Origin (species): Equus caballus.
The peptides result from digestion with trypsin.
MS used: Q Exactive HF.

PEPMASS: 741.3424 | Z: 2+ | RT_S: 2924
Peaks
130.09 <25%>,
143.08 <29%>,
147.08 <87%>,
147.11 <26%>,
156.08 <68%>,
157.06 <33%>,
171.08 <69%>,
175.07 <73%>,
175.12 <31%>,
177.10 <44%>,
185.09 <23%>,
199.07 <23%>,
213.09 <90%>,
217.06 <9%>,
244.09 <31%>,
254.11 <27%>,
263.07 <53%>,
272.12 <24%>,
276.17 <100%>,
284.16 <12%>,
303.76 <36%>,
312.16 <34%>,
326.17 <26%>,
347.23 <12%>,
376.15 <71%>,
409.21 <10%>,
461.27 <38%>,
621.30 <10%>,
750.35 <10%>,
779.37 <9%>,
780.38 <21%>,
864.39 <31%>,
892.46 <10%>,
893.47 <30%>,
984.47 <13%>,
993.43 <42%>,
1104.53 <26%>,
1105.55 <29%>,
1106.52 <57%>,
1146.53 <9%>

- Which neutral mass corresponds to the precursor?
  The expression (m/z − 1.00728) × 2 evaluates to 1480.670 Da.

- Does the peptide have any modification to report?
  Yes, the peptide is modified: oxidation on M1.

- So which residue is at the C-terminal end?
  Arginine (R)

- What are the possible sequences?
  M(ox)DILENEVMDTR (90%)

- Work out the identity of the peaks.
  175.12: y1; 276.17: y2; 621.30: y5; 750.35: y6; 864.39: y7; 993.43: y8; 1106.52: y9; 263.07: b2; 376.15: b3; 199.07: b2-64; 312.16: b3-64

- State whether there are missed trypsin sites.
  None present.

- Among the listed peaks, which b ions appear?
  b2 and b3.